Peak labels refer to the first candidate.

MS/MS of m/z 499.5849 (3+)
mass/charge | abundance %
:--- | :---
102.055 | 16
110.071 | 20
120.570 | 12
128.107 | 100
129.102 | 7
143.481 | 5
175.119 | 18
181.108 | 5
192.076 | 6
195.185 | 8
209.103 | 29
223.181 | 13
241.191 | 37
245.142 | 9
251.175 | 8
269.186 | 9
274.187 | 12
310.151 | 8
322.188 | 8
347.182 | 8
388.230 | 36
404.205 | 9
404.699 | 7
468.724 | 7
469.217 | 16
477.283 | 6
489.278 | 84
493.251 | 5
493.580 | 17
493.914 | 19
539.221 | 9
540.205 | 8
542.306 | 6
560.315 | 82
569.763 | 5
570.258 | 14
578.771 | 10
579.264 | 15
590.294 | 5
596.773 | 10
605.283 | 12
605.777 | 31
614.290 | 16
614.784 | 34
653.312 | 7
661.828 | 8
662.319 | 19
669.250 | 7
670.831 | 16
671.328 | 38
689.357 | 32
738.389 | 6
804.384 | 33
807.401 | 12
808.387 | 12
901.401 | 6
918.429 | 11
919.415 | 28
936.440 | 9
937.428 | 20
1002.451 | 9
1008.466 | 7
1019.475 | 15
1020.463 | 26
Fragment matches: 175.119 is y1; 274.187 is y2; 388.230 is y3; 489.278 is y4; 245.142 is y4(2+); 560.315 is y5; 689.357 is y6; 804.384 is y7; 918.429 is y8; 1019.475 is y9; 578.771 is y10(2+); 614.290 is y11(2+); 670.831 is y12(2+); 808.387 is b7; 404.699 is b7(2+); 469.217 is b8(2+); 1008.466 is b9; 542.306 is y5-H2O; 901.401 is y8-NH3; 1002.451 is y9-NH3; 569.763 is y10-H2O(2+); 570.258 is y10-NH3(2+); 605.283 is y11-H2O(2+); 605.777 is y11-NH3(2+); 662.319 is y12-NH3(2+); 653.312 is b12-NH3(2+); 129.102 is a1; 493.580 is precursor-H2O(3+); 493.914 is precursor-NH3(3+); 181.108 is internal AH-CO; 209.103 is internal AH; 310.151 is internal AHT; 322.188 is internal LAH; 102.055 is immonium E; 110.071 is immonium H
Matches:
- [Carbamyl]-LLAHTNDEATNVR	good
PTMs: carbamylation on the N-terminus | Chemical formula: C61H101N21O23 | Share of listed intensity explained: 58% | Organism: Caenorhabditis elegans | Observed mass: 1495.733 Da | Order taken from the database: none

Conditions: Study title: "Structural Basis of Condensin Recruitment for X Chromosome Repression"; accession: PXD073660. Source species: Caenorhabditis elegans. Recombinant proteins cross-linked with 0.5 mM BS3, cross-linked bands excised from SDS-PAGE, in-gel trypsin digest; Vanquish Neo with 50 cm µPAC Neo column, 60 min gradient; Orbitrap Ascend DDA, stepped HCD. Proteins were subjected to digestion with trypsin. Spectrometer: Orbitrap Ascend.